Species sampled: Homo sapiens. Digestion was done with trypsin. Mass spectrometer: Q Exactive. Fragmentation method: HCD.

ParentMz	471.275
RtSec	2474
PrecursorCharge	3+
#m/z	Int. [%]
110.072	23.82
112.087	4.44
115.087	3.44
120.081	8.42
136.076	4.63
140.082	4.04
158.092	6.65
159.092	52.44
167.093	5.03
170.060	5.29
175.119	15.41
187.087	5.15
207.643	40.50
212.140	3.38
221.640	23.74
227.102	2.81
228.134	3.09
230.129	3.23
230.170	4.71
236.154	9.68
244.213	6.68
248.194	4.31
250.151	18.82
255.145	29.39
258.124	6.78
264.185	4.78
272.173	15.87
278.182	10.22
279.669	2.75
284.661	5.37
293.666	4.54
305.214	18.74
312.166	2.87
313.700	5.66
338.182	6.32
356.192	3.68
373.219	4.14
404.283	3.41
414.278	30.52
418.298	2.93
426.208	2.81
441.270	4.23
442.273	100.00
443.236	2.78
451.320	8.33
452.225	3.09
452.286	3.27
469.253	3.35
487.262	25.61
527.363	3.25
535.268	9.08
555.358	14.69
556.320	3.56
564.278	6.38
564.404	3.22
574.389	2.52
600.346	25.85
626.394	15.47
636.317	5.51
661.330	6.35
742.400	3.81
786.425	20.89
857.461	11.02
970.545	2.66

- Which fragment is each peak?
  {"175.12": "y1", "272.17": "y2", "373.22": "y3", "487.26": "y4", "600.35": "y5", "786.43": "y6", "857.46": "y7", "970.55": "y8", "442.27": "b1", "221.64": "b1++", "555.36": "b2", "278.18": "b2++", "626.39": "b3", "313.70": "b3++", "158.09": "y1-NH3", "255.15": "y2-NH3", "356.19": "y3-NH3", "469.25": "y4-H2O", "414.28": "a1", "527.36": "a2", "228.13": "internal IN", "230.13": "internal AW-CO", "258.12": "internal AW", "110.07": "Imm-H", "112.09": "Imm-R-NH3", "159.09": "Imm-W", "305.21": "cleaved tag"}

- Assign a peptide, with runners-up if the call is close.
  {"[+304.2071]-HLAWINTPR": "99%"}

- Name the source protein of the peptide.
  Peroxiredoxin-2 (PRDX2, P32119), residues 83 to 91 (not unique: other genes encoding it, 2).

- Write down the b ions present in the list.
  b1, b2 and b3.

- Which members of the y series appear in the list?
  y1, y2, y3, y4, y5, y6, y7 and y8.